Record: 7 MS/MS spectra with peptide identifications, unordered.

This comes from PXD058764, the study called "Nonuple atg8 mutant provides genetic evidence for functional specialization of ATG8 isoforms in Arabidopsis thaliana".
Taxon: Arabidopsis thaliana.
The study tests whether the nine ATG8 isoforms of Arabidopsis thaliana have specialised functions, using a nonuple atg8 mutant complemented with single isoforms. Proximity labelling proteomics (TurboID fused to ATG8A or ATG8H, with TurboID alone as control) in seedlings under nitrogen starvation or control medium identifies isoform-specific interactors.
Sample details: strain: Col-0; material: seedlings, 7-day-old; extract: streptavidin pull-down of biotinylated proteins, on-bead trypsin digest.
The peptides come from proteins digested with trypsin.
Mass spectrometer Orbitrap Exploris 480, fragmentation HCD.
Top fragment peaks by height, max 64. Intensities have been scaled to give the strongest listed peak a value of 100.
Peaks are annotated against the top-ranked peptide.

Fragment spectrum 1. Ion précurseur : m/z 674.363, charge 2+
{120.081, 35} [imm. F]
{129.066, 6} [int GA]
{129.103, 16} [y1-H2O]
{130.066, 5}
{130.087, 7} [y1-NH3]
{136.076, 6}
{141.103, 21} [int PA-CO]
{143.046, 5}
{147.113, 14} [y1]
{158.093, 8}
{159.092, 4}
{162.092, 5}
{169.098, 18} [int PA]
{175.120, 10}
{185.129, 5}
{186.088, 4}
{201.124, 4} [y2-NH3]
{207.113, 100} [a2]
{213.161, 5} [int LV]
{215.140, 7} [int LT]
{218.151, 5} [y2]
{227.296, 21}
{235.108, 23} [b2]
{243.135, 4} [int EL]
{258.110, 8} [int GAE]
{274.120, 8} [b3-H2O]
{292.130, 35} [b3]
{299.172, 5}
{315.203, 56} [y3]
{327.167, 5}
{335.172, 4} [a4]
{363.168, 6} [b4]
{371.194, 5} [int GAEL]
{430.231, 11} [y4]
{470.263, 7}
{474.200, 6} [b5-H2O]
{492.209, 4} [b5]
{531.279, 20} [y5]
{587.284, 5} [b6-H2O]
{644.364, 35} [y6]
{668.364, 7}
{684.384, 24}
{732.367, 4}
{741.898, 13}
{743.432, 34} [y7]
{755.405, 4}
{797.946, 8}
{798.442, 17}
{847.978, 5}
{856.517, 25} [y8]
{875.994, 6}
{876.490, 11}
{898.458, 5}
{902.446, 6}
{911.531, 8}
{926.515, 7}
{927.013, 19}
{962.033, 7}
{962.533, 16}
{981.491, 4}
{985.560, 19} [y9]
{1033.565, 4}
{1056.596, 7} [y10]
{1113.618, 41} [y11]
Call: SFGAELVLTDPAK
Confidence: near certain
Chemical formula: C61H98N14O20; Monoisotopic mass: 1346.7082 Da; Explained intensity: 69%; Cleavages seen: 11 of 12; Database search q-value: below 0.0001

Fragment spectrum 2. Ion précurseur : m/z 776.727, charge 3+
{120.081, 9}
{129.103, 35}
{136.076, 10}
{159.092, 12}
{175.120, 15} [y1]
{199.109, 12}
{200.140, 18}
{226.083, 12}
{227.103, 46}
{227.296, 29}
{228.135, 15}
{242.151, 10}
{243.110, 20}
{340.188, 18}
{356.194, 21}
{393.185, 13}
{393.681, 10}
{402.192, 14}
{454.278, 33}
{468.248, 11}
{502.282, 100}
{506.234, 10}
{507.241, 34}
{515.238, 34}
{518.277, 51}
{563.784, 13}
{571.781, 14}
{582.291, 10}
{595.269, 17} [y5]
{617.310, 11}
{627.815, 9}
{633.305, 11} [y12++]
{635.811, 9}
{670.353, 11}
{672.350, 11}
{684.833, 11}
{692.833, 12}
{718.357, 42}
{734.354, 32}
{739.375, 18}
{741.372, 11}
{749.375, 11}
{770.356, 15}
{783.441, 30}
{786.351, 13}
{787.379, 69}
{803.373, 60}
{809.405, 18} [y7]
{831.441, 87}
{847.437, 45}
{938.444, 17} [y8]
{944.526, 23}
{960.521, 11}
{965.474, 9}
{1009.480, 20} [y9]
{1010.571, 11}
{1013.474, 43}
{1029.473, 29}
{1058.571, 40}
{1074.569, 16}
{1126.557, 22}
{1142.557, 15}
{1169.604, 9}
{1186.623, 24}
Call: LKPSSPPEVQANAAETLC[+45.9877]AISR
Confidence: very likely
Chemical formula: C98H166N28O33S2; Monoisotopic mass: 2327.1614 Da; Explained intensity: 7%; Cleavages seen: 6 of 21; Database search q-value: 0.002

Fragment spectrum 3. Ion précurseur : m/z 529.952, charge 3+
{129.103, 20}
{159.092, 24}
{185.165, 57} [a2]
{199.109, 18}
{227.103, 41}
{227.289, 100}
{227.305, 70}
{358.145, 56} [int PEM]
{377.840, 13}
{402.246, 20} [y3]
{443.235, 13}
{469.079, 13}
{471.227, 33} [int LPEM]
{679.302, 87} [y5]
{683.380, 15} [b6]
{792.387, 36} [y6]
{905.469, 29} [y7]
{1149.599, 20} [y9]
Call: VLPEMILIC[+45.9877]QNLR
Confidence: very likely
Chemical formula: C69H122N18O18S3; Monoisotopic mass: 1586.8347 Da; Explained intensity: 53%; Cleavages seen: 5 of 12; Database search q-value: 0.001

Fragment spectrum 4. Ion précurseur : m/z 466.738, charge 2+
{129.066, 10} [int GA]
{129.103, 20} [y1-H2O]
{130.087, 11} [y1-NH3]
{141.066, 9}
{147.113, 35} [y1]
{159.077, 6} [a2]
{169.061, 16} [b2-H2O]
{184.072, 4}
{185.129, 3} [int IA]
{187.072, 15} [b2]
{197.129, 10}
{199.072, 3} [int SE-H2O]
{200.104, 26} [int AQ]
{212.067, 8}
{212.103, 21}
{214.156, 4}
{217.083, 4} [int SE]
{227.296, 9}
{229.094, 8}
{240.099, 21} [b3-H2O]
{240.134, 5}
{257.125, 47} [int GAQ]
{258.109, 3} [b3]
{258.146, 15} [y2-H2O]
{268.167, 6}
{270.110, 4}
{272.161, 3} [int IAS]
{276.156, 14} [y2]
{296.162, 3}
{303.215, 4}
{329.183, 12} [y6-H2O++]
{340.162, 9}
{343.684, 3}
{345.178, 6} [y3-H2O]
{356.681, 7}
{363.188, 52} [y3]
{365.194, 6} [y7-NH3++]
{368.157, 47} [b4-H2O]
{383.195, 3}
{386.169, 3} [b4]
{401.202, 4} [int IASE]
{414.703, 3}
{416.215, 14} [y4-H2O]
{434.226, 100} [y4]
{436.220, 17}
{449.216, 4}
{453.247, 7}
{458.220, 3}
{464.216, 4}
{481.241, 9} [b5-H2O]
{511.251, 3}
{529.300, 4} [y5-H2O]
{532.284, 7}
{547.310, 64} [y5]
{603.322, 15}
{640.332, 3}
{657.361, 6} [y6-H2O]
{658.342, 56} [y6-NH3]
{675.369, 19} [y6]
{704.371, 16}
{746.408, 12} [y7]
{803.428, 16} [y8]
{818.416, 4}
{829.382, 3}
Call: EGAQIASEK
Confidence: near certain
Chemical formula: C38H65N11O16; Monoisotopic mass: 931.4611 Da; Explained intensity: 77%; Cleavages seen: 8 of 8; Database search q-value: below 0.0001

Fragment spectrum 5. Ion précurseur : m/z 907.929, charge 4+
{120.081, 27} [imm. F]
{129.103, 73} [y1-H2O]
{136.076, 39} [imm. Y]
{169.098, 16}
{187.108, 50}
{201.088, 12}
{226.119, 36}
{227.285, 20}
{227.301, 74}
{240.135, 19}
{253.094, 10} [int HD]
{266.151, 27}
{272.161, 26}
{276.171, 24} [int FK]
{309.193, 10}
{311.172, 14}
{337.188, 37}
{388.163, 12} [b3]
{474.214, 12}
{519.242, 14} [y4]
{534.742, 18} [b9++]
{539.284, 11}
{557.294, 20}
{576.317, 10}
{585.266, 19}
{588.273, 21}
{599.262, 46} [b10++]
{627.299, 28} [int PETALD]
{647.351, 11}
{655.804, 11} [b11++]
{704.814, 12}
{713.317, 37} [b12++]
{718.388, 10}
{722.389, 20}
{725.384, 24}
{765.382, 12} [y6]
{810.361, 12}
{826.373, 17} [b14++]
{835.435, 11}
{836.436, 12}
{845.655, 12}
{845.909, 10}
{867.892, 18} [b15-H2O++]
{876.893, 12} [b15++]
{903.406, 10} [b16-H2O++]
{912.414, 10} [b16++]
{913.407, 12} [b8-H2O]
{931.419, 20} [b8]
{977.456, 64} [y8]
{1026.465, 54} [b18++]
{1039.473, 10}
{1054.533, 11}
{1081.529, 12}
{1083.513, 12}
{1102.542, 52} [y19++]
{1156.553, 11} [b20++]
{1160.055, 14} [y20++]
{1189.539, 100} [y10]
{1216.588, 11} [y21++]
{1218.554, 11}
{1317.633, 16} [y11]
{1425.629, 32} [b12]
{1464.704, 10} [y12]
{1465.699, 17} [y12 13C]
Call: YSHDLSLDHEIDPETALDIFKPDPDFVENEK
Confidence: near certain
Chemical formula: C162H238N38O57; Monoisotopic mass: 3627.6893 Da; Explained intensity: 57%; Cleavages seen: 16 of 30; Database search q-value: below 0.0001

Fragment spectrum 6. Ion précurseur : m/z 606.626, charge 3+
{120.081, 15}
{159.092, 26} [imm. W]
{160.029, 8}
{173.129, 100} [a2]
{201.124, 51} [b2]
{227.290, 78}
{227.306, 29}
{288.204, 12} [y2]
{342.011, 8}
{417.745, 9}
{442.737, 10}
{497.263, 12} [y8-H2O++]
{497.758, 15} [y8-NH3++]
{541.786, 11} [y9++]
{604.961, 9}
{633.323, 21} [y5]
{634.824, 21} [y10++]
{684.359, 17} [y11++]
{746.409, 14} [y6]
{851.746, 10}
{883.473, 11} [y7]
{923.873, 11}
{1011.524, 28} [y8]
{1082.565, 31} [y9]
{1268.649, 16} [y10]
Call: SLC[+45.9877]TVWAQHLSEELR
Confidence: near certain
Chemical formula: C78H124N22O24S2; Monoisotopic mass: 1816.8600 Da; Explained intensity: 67%; Cleavages seen: 9 of 14; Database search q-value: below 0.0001; Source protein: Large ribosomal subunit protein uL3y (ARP2, P22738)

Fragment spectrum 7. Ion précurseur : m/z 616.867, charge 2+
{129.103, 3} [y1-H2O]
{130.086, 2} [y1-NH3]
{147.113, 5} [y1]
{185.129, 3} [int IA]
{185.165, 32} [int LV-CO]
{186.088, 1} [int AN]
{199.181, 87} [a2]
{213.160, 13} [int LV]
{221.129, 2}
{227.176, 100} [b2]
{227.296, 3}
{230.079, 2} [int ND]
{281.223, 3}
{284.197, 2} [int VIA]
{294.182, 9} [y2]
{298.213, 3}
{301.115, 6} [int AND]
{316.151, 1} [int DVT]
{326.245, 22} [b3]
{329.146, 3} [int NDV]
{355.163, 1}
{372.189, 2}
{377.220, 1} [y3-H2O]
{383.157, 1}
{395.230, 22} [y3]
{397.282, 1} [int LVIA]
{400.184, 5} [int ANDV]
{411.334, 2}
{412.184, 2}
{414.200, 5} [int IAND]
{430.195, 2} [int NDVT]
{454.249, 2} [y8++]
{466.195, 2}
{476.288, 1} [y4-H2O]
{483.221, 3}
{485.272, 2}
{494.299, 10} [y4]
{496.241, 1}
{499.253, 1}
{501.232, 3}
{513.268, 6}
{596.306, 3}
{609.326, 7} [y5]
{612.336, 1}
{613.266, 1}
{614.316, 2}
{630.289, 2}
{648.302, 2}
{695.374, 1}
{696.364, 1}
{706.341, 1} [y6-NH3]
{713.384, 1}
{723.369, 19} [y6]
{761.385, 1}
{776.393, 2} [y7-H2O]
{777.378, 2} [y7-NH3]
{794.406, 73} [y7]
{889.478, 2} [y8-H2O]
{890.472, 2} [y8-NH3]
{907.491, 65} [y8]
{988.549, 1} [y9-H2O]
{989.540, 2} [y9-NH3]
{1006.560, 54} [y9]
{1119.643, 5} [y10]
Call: LLVIANDVTFK
Confidence: near certain
Chemical formula: C58H97N13O16; Monoisotopic mass: 1231.7176 Da; Explained intensity: 92%; Cleavages seen: 10 of 10; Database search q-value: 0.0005